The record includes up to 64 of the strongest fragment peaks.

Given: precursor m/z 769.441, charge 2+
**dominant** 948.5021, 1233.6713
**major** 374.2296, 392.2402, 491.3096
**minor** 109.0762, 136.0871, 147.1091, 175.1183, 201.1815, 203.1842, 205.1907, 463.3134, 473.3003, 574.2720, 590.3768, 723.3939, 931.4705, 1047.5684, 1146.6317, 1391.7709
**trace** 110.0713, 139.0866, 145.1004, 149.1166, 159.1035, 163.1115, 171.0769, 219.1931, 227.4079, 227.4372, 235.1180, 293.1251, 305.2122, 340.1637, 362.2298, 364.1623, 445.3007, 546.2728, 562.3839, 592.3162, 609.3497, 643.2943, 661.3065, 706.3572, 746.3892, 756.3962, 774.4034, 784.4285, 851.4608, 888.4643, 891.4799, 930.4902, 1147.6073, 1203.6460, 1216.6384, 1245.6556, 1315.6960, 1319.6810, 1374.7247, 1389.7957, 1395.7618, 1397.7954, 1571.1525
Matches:
#1 [iTRAQ8plex]-SVVPQGGPHSLR, confident
Chemical formula: C60[13C]7H112N21[15N]O19
Calculated monoisotopic mass: 1536.8679 Da
Share of listed intensity explained: 61%
Cleavages seen: 7 of 11
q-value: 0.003
Precursor neutral mass: 1536.867 Da
Stretches of unproven order: P8-L11
Assignments: 110.0713 -> H immonium, 175.1183 -> y1, 235.1180 -> internal-PH, 305.2122 -> intact tag, 340.1637 -> internal-PQGG, 392.2402 -> b1, 463.3134 -> a2, 473.3003 -> b2-H2O, 491.3096 -> b2, 562.3839 -> a3, 574.2720 -> internal-PQGGPH, 590.3768 -> b3, 592.3162 -> y5-NH3, 609.3497 -> y5, 706.3572 -> y7-NH3, 723.3939 -> y7, 851.4608 -> y8, 930.4902 -> y9-H2O, 931.4705 -> y9-NH3, 948.5021 -> y9, 1047.5684 -> y10, 1146.6317 -> y11, 1233.6713 -> b10-NH3

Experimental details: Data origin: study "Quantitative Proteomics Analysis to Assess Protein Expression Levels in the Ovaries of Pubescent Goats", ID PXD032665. Sample species: Capra hircus. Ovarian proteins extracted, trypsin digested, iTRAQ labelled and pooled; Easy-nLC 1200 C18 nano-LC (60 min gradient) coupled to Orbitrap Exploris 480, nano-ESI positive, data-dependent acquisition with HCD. Experimental condition: strain: Anhui white goat; material: ovary; itraq mix: prepubertal and pubertal ovaries. The proteins had been digested by trypsin.